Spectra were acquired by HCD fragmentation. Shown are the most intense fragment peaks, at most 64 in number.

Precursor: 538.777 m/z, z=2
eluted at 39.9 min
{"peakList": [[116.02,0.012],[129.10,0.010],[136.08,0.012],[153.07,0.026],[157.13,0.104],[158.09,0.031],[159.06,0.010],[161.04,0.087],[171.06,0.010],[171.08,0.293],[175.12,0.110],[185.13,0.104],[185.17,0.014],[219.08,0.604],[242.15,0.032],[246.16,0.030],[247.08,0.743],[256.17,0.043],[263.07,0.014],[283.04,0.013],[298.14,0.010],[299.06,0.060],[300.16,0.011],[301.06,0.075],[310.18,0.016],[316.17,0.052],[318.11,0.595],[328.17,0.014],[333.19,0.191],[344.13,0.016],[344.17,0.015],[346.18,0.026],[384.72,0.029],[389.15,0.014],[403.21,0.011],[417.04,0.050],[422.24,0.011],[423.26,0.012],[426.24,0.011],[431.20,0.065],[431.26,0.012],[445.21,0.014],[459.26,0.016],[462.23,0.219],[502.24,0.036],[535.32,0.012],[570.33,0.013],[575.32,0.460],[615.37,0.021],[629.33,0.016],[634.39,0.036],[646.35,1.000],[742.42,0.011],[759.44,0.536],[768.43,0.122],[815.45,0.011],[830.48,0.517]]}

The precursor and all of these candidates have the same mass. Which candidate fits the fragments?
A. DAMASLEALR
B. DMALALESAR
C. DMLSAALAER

DMALALESAR, labeled B.

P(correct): 99%
Peak assignments: y1 175.12, y2 246.16, y3 333.19, y4 462.23, y5 575.32, y6 646.35, y7 759.44, y8 830.48, b2 247.08, b3 318.11, b4 431.20, b5 502.24, y1-NH3 158.09, y3-NH3 316.17, y4-NH3 445.21, y6-NH3 629.33, y7-NH3 742.42, a2 219.08, a4 403.21, int. AL-CO 157.13, int. AL 185.13, int. ALA 256.17